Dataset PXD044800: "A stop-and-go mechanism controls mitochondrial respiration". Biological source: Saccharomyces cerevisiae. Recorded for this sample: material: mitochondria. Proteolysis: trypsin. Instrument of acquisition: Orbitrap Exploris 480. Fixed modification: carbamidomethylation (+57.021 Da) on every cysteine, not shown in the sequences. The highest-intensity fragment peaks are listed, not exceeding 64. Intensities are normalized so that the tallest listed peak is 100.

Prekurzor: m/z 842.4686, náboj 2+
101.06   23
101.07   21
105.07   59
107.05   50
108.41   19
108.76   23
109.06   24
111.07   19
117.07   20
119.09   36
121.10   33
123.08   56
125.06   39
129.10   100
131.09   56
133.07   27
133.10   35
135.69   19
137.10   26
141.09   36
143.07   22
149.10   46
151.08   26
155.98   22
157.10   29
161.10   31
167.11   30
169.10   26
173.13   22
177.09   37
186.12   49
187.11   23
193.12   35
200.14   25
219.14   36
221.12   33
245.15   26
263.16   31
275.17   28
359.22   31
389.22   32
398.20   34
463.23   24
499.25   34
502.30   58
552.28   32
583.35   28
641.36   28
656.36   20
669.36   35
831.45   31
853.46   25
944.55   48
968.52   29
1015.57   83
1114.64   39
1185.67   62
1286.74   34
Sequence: [-17.0265]-QTGKTAVALDTILNQK
Confidence: 99%
Molecular formula: C73H126N20O25
Error: +1.4 ppm
Intensity explained: 37%
Backbone bonds with an ion: 10 of 15
From protein: ATP synthase subunit alpha, mitochondrial (ATP1, P07251)
Precursor neutral mass: 1682.923 Da
Stretches of unproven order: Q1-K4, T11-I12, Q15-K16
Peak assignments:
- y1-H2O+, 129.10
- y9+, 1015.57
- y11+, 1185.67
- y4+, 502.30
- y8+, 944.55
- y10+, 1114.64
- b7+, 669.36
- y12+, 1286.74
- b4+, 398.20
- b5+, 499.25
- y3+, 389.22
- b6-H2O+, 552.28
- y7+, 831.45
- b10+, 968.52
- y2+, 275.17
- a7+, 641.36
- b9+, 853.46
- Imm-Q, 101.07